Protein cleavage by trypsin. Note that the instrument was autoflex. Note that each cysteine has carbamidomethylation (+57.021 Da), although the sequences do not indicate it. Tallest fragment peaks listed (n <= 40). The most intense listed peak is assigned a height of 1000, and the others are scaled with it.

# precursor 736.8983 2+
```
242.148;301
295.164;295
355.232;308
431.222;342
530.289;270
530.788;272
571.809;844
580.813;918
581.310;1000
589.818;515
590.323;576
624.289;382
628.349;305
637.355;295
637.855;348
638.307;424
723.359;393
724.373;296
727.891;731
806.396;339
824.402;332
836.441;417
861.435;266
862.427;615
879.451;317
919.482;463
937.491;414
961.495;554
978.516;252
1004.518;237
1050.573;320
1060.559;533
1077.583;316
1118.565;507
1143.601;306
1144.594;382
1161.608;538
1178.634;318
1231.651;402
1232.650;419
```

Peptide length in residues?
Peptide length = 12 residues.

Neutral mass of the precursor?
Neutral mass = 2 × (m/z − 1.00728) = 1471.782 Da.

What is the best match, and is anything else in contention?
1) QLLNCLHVVTLY (99%)

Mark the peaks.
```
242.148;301 b2
295.164;295 y2
355.232;308 b3
431.222;342 b7-H2O++
530.289;270 b9-H2O++
530.788;272 b9-H2O++ isotope
571.809;844 unknown
580.813;918 b10-H2O++
581.310;1000 b10-NH3++
589.818;515 b10++
590.323;576 b10++ isotope
624.289;382 unknown
628.349;305 unknown
637.355;295 b11-H2O++
637.855;348 b11-H2O++ isotope
638.307;424 unknown
723.359;393 unknown
724.373;296 b6-H2O
727.891;731 precursor-H2O++
806.396;339 unknown
824.402;332 unknown
836.441;417 unknown
861.435;266 b7-H2O
862.427;615 b7-NH3
879.451;317 b7
919.482;463 unknown
937.491;414 unknown
961.495;554 b8-NH3
978.516;252 b8
1004.518;237 y8
1050.573;320 unknown
1060.559;533 b9-NH3
1077.583;316 b9
1118.565;507 y9
1143.601;306 unknown
1144.594;382 unknown
1161.608;538 b10-NH3
1178.634;318 b10
1231.651;402 y10
1232.650;419 y10 isotope
```

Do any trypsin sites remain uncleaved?
The peptide contains none.